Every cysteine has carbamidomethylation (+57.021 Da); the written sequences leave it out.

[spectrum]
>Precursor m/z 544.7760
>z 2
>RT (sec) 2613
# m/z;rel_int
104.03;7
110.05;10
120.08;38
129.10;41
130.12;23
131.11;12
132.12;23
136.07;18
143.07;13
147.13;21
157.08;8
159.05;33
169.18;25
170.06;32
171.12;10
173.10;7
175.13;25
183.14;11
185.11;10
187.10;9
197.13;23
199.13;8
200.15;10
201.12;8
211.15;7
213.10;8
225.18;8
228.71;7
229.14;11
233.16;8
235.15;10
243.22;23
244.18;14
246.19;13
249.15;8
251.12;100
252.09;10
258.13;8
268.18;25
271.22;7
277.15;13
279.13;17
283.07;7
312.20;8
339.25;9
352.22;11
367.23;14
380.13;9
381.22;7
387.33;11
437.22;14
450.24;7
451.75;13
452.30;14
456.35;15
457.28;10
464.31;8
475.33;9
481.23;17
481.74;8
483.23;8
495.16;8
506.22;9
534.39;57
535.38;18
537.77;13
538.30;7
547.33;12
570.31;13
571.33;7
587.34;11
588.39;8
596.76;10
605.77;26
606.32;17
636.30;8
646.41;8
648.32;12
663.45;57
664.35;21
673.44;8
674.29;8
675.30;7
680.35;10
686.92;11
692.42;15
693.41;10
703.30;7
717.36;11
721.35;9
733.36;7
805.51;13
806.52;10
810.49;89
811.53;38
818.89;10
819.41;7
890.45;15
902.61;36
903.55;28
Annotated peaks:
- y1 +R, 175.13
- y3 +VI, 387.33
- y4 +F, 534.39
- y5 +E, 663.45
- y6 +F, 810.49
- b2 +DY, 279.13
- y1-H2O, 157.08
- y2-NH3, 271.22
- y5-NH3, 646.41
- a2, 251.12
- immonium F, 120.08
- immonium Y, 136.07
- y4+i, 535.38
- y5+i, 664.35
- y6+i, 811.53
Hits:
1) DYFEFVIR (0.99)
Mods: none | Molecular formula: C53H73N11O14 | Monoisotopic mass: 1087.5338 Da | Precursor error: +3.3 ppm | Intensity explained: 32% | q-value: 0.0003 | Observed mass: 1087.537 Da | Order taken from the database: D1-Y2, V6-I7

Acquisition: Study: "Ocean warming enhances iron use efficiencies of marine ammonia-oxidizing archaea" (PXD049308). Species sampled: Nitrosopumilus maritimus SCM1. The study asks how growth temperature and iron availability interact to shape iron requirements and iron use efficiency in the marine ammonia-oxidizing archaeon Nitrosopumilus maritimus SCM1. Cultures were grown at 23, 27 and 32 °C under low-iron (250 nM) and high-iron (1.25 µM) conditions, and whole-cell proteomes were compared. Recorded for this sample: strain: SCM1; material: whole cells; medium: trace metal clean medium with 1 mM ammonia. For digestion, trypsin was used. MS instrument: Orbitrap Fusion. Fragment masses are of low resolution, good to about 0.5 m/z.